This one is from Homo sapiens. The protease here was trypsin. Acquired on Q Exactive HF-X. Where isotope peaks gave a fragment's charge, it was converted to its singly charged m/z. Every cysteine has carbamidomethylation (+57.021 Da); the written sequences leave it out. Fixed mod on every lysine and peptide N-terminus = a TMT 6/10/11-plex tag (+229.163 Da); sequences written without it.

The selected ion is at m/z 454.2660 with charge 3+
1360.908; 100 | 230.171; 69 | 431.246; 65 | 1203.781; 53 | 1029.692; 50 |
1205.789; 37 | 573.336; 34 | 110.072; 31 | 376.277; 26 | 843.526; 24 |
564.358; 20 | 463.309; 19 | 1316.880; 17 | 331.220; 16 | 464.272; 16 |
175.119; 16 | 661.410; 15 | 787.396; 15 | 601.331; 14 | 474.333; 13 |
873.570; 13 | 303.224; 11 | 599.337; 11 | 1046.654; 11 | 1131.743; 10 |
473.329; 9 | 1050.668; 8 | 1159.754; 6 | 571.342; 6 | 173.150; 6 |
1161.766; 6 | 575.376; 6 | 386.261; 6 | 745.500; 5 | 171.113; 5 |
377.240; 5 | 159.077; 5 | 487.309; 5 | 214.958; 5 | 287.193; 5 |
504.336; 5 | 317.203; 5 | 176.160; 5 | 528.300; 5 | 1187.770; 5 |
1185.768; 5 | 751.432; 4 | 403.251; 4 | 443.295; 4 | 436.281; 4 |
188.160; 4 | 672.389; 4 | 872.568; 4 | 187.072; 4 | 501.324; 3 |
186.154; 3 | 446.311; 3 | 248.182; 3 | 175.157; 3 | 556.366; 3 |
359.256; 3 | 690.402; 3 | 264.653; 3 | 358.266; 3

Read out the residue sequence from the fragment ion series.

A neutral mass of 1359.776 Da follows from the precursor at m/z 454.2660 with charge 3+.

Stepping through the y ions from the C-terminus, beginning from water plus a proton (19.018):
y1 376.277: +357.259 = K(+229.16)
y2 463.309: +87.032 = S
y3 564.358: +101.049 = T
y4 661.410: +97.052 = P
Gap from the last y ion to MH+: 699.37 = an unresolved gap

b ions read from the N-terminal end; the starting point is a proton (1.007):
b1 317.203: +316.196 = S with the terminal +229.16
b2 431.246: +114.043 = N
b3 528.300: +97.054 = P
b4 599.337: +71.037 = A

The complement of y 661.410 lies 101.04 from b 599.337: T

The spectrum matches SNPATPTSK, whose calculated mass is 1359.776 Da.

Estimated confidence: 99%
Peak annotations:
230.171  whole tag
317.203  b1
358.266  y1-H2O
376.277  y1
403.251  a2
431.246  b2
463.309  y2
528.300  b3
564.358  y3
571.342  a4
599.337  b4
661.410  y4